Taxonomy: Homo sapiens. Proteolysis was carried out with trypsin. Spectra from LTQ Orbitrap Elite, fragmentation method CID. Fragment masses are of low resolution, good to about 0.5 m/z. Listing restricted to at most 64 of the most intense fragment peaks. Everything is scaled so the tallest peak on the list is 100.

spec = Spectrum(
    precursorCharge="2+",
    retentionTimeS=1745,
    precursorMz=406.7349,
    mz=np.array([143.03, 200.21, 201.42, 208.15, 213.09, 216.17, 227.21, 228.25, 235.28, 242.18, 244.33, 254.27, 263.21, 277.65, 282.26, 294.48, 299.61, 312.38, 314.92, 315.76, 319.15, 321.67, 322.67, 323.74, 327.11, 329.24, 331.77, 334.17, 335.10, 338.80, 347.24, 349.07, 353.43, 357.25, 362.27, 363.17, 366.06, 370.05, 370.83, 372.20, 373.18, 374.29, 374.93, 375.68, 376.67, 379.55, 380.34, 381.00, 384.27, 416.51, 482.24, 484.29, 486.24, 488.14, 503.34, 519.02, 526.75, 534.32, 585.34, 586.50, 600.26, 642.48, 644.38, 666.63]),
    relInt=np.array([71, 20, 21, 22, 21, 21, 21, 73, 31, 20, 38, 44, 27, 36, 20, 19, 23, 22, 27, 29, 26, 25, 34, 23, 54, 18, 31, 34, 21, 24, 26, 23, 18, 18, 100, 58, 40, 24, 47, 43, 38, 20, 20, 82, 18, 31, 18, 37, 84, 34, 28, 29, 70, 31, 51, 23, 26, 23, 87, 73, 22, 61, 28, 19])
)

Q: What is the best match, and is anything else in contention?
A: [Carbamidomethyl]-IGVNQPK 85% or another sequence or form 15%

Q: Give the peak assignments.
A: 143.03 a1, 200.21 a2, 228.25 b2, 244.33 y2, 327.11 b3, 372.20 y3, 486.24 y4, 585.34 y5, 642.48 y6

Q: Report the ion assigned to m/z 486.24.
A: mz=486.24; ion=y4; description=the last 4 residues (NQPK), charge 1+

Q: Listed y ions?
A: y2, y3, y4, y5 and y6.

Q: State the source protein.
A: T-complex protein 1 subunit beta (CCT2, P78371), residues 224 to 230.

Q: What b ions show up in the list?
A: b2 and b3.